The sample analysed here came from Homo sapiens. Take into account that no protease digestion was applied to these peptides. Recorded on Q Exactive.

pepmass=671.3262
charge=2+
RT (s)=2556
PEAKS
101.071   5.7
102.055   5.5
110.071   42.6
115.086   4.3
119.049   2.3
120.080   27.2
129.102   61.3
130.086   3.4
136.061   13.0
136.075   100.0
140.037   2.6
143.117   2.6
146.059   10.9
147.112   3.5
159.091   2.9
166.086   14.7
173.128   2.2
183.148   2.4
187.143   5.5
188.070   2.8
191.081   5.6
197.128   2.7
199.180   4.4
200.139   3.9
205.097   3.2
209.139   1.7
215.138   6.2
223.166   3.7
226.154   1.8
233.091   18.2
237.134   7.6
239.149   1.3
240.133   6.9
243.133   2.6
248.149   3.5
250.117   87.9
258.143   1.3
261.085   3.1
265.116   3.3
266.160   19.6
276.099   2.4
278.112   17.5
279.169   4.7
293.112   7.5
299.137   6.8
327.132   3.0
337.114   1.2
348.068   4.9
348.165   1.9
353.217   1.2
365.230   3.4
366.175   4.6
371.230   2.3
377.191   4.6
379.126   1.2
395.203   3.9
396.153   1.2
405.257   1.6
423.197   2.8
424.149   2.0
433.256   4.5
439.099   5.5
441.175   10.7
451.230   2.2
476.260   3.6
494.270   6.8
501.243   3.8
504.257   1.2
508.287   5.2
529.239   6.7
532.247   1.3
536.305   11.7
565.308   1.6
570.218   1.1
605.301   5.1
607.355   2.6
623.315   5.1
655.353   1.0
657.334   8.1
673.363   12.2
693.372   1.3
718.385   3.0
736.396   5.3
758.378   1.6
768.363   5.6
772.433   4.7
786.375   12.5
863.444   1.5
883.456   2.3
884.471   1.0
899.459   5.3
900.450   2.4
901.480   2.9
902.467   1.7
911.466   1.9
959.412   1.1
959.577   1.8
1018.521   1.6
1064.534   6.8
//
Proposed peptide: NYYEVHKELF (very strong)
Modified residues: none
Intensity explained: 63%
Cleavages seen: 7 of 9
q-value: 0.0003
Protein match: Protein regulator of cytokinesis 1 (PRC1, O43663)
Residues: 343-352
Species: Homo sapiens
Order not fixed by the main ion series: N1-Y2, K7-E8
Matched peaks: y1 (166.086) | y2 (279.169) | y4 (536.305) | y5 (673.363) | y6 (772.433) | y7 (901.480) | y8 (1064.534) | b2 (278.112) | b3 (441.175) | b4 (570.218) | b8^2 (532.247) | y5-H2O (655.353) | y7-H2O (883.456) | y9-H2O^2 (605.301) | b2-NH3 (261.085) | b3-NH3 (424.149) | a2 (250.117) | int(VH-CO) (209.139) | int(EL-CO) (215.138) | int(VH) (237.134) | int(KE-H2O) (240.133) | int(EL) (243.133) | int(KE) (258.143) | int(YE-CO) (265.116) | int(HK) (266.160) | int(YE) (293.112) | int(YY-CO) (299.137) | int(YY) (327.132) | int(EVH-H2O) (348.165) | int(KEL-H2O) (353.217) | int(VHK) (365.230) | int(EVH) (366.175) | int(KEL) (371.230) | int(HKE-H2O) (377.191) | int(HKE) (395.203) | int(EVHK) (494.270) | int(HKEL) (508.287) | int(YEVH) (529.239) | imm(E) (102.055) | imm(H) (110.071) | imm(F) (120.080) | imm(Y) (136.075)